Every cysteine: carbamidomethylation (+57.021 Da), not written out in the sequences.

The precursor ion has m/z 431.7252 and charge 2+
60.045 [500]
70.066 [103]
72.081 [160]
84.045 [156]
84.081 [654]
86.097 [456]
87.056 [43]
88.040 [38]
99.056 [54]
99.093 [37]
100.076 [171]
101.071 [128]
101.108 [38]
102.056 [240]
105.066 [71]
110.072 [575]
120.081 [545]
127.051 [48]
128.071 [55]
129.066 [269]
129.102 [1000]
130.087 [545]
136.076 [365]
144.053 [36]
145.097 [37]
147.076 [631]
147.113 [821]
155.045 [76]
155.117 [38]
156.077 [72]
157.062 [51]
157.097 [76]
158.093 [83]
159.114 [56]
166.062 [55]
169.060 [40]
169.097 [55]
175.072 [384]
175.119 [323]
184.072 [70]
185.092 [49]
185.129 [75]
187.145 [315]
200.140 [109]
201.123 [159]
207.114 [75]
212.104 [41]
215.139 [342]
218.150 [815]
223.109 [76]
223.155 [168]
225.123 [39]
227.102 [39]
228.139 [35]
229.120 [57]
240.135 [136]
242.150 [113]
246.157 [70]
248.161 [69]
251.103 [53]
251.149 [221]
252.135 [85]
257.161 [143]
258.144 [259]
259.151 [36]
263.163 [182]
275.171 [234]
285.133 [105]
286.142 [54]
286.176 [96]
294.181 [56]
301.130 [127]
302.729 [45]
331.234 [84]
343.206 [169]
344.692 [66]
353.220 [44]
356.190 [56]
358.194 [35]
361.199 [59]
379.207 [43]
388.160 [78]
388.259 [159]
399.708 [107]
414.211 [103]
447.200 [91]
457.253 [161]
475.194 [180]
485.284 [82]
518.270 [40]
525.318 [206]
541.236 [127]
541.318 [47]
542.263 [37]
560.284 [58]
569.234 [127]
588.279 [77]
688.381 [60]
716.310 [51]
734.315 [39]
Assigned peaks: nothing assigned
Call: no confident match
Precursor neutral mass: 861.436 Da

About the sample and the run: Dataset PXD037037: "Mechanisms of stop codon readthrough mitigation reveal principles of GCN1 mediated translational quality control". Organisms in this study: Caenorhabditis elegans and Homo sapiens. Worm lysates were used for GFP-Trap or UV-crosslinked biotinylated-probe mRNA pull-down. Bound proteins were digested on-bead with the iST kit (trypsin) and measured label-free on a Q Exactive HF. Proteins were digested with trypsin. MS instrument: Q Exactive HF | fragmentation: HCD.